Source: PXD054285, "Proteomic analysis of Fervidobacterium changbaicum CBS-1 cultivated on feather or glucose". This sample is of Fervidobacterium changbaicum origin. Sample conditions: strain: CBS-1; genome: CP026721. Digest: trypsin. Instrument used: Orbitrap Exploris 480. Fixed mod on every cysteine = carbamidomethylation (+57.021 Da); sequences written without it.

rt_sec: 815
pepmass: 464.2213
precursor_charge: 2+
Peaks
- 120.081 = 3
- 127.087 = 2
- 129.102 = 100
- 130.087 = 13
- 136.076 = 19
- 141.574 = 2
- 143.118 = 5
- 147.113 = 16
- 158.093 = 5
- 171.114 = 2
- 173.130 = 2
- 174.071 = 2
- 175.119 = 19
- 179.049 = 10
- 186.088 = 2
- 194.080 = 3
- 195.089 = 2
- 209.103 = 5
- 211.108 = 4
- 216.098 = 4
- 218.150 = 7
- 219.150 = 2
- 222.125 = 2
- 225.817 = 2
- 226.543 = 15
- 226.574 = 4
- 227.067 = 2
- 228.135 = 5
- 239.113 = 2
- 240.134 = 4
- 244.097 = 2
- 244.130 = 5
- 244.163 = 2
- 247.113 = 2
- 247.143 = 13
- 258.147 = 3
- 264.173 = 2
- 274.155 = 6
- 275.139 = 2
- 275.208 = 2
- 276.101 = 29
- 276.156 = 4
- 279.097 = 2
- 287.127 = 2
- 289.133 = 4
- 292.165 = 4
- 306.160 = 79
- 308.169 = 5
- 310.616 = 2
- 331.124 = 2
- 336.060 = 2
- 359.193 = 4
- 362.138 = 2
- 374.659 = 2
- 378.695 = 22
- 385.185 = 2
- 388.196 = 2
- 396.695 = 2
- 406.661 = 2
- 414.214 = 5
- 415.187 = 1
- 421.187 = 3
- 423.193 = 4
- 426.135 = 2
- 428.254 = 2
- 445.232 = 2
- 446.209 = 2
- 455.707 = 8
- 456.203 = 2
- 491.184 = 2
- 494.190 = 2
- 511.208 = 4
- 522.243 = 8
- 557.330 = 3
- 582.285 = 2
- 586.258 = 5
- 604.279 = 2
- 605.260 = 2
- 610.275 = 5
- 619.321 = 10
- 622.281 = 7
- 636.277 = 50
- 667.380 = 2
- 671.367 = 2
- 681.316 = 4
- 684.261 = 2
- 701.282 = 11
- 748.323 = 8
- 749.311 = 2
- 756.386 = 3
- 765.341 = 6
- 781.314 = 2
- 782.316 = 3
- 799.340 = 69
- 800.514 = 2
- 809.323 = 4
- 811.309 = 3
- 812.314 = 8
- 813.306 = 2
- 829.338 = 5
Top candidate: KYNTDMR, probability 99%
Elemental formula: C38H62N12O13S | Precursor mass error: +0.0 ppm | Cleavages seen: 5 of 6 | Protein match: Glutamate dehydrogenase (CBS1_04315, A0ABX5QRC7) | Location: 398-404 | Protein's organism: Fervidobacterium changbaicum | Measured neutral mass: 926.428 Da | Order not fixed by the main ion series: N3-T4
Peak annotations:
ion	m/z
y2	306.160
y6	799.340
y5	636.277
y1	175.119
imm(Y)	136.076
p-17^2	455.707
b5	622.281
b2-18	274.155
y1-17	158.093
b2	292.165
y2-17	289.133
y6-17	782.316
y3	421.187
YNTD internal	494.190
a2	264.173
b5-17	605.260
b3-18	388.196
b2-17	275.139
NTD internal	331.124